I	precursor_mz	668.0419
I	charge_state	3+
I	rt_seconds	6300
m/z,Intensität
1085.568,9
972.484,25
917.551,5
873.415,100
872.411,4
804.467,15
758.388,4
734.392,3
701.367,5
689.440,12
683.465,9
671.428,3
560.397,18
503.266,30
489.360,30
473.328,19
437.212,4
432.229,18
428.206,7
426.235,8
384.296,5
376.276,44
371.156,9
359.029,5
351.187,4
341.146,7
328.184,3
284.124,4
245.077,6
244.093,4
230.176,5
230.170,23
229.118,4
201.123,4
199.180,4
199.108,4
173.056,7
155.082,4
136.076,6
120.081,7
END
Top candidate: [TMT6plex]-SDAPTGDVLLDEALK[TMT6plex]
ID confidence: confident, 99%
Close rivals: none
Modifications: a TMT 6/10/11-plex tag on the N-terminus and a TMT 6/10/11-plex tag on K15 | Elemental formula: C82[13C]8H150N18[15N]2O30 | Calculated monoisotopic mass: 2001.1036 Da | Explained intensity: 78% | Bond coverage: 12 of 14 | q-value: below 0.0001 | Species: Homo sapiens | Measured neutral mass: 2001.104 Da
Fragment ions: 173.056 = int GD, 199.108 = int PT, 201.123 = int LD-CO, 229.118 = int LD, 230.170 = tag ion, 245.077 = int DE, 284.124 = int DAP, 328.184 = int DVL, 371.156 = int PTGD, 376.276 = y1, 432.229 = b2, 489.360 = y2, 503.266 = b3, 560.397 = y3, 671.428 = y4-H2O, 689.440 = y4, 701.367 = b5, 758.388 = b6, 804.467 = y5, 873.415 = b7, 917.551 = y6, 972.484 = b8, 1085.568 = b9

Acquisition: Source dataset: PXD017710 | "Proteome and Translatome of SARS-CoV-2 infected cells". The sample is from Homo sapiens. The sample: run type: fraction series; material: cells; fraction: 2. Proteolytic enzyme: trypsin. For these measurements the instrument was Q Exactive HF and fragmentation was done by HCD.